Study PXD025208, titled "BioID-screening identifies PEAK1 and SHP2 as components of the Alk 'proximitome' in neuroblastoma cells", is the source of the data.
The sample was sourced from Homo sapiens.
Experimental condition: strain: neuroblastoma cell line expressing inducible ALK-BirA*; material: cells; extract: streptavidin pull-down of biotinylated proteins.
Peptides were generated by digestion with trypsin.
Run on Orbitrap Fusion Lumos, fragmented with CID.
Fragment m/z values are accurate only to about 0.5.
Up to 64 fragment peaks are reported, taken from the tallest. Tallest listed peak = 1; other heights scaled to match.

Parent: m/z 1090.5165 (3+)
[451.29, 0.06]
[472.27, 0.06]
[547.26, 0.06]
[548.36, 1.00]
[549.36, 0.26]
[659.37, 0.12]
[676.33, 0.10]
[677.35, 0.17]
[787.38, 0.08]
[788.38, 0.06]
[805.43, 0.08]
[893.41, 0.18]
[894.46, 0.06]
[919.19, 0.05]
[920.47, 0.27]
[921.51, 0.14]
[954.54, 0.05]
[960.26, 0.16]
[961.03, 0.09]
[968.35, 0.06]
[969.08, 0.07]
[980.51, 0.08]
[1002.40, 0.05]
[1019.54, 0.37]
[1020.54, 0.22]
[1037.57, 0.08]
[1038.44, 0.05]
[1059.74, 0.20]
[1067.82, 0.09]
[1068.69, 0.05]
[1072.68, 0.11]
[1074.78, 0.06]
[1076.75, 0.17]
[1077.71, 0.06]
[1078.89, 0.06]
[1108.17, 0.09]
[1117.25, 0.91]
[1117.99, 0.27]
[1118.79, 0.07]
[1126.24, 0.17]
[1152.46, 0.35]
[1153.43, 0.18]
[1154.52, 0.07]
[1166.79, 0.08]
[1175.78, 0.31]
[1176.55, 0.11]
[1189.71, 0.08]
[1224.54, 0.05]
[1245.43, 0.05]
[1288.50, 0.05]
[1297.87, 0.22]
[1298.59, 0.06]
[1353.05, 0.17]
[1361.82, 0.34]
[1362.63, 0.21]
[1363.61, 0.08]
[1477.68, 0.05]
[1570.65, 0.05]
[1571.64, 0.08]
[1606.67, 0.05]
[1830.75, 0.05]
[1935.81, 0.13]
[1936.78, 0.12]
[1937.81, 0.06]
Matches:
1. [TMTpro]-EN[Deamidated]GASESGDPLDEDDVDTVVDEQPK[TMTpro] (95%)
Monoisotopic mass: 3268.5240 Da | Mass error: +1.1 ppm | Bonds covered: 16 of 24 | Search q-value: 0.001 | Protein: Isoform 3 of Ligand-dependent corepressor (LCOR, Q96JN0-3) | Precursor neutral mass: 3268.528 Da
Assignments: 451.29 y1+ | 548.36 y2+ | 659.37 b4-H2O+ or y3-NH3+ | 676.33 y3+ | 677.35 b4+ | 787.38 y4-H2O+ | 805.43 y4+ | 893.41 b6+ | 894.46 b6+ isotope | 920.47 y5+ | 921.51 y5+ isotope | 954.54 y14++ | 968.35 b16++ | 980.51 b7+ | 1019.54 y6+ | 1020.54 y6+ isotope | 1037.57 b8+ | 1038.44 b8+ isotope | 1059.74 y16++ | 1076.75 b18++ | 1108.17 y17-H2O++ | 1117.25 y17++ | 1126.24 b19++ | 1152.46 b9+ | 1153.43 b9+ isotope | 1166.79 b20-H2O++ | 1175.78 b20++ | 1297.87 b22++ | 1361.82 b23++ | 1477.68 b12+ | 1606.67 b13+ | 1935.81 b16+ | 1936.78 b16+ isotope